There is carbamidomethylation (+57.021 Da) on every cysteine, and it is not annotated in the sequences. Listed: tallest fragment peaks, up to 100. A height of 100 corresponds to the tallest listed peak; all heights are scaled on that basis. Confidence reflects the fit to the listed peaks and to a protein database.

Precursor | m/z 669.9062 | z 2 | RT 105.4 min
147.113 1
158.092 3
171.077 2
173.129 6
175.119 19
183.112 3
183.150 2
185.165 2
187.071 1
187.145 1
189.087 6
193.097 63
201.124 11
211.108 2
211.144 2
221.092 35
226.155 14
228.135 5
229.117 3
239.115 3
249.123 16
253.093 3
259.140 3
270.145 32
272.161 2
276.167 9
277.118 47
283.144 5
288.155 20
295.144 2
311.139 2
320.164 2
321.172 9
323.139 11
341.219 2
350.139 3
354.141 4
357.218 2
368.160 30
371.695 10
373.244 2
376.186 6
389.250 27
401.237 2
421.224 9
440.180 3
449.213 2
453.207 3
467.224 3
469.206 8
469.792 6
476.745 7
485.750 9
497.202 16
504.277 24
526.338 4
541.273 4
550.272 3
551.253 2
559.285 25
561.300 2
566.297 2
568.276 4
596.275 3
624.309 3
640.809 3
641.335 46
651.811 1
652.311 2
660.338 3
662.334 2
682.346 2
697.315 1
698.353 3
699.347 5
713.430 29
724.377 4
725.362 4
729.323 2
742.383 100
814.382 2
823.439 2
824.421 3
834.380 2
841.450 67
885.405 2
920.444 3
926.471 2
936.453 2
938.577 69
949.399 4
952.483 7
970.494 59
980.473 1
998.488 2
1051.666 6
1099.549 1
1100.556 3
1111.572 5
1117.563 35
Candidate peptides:
* TSVLPKPALVASR (long shot, 30%)
Precursor neutral mass: 1337.798 Da
Fragment assignments: y1-NH3 158.092, b2-H2O 171.077, y1 175.119, b2 189.087, b3-H2O 270.145, b3 288.155, y7++ 357.218, a4 373.244, b4 401.237, y9++ 469.792, y10++ 526.338, y7 713.430, y9 938.577, y10 1051.666

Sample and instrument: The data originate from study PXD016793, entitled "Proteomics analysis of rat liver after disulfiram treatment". The sample was sourced from Rattus norvegicus. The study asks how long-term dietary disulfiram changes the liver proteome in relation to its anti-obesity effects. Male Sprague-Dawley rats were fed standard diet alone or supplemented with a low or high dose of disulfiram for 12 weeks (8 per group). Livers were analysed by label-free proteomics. The sample: strain: Sprague-Dawley; material: liver; treatment: none (standard diet alone); dose: 0 mg/kg body weight; medium: standard diet; time: 12 weeks. Proteolysis was carried out with trypsin. Recorded with HCD fragmentation (instrument: Q Exactive).